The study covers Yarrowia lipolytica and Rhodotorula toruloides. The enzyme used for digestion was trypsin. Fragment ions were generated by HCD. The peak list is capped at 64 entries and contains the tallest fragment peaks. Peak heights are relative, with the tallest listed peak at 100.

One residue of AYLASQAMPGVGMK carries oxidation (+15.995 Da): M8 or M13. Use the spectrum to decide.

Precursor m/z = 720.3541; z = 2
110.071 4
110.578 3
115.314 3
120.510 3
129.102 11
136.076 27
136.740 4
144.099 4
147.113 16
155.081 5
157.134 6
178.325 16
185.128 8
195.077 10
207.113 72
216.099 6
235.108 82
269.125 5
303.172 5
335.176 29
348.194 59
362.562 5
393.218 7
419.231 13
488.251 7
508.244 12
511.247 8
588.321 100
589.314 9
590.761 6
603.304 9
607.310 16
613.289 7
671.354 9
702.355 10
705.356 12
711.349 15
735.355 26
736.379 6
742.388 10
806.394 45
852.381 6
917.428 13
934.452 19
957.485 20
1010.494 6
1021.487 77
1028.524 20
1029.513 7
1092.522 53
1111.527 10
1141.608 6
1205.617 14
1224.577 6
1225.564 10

Placement on M8 fits y3 at 335.176 and y6 at 588.321; placement on M13 does not. M8 bears the modification, and the peptide is AYLASQAM(ox)PGVGMK.

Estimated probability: 0.99
Peak annotations: 588.321 is y6; 235.108 is b2; 1021.487 is y10; 207.113 is a2; 348.194 is b3; 1092.522 is y11; 806.394 is y8; 335.176 is y3; 136.076 is imm(Y); 735.355 is y7; 957.485 is y10-CH4SO; 1028.524 is y11-CH4SO; 934.452 is y9; 147.113 is y1; 711.349 is parent-H2O++; 1205.617 is y12; 917.428 is y9-NH3; 419.231 is b4; 705.356 is b7; 129.102 is y1-H2O; 603.304 is y12++; 671.354 is y7-CH4SO; 511.247 is y10++; 185.128 is internal-LA; 488.251 is b5-H2O; 1141.608 is y12-CH4SO; 157.134 is internal-LA-CO; 216.099 is internal-SQ; 155.081 is internal-PG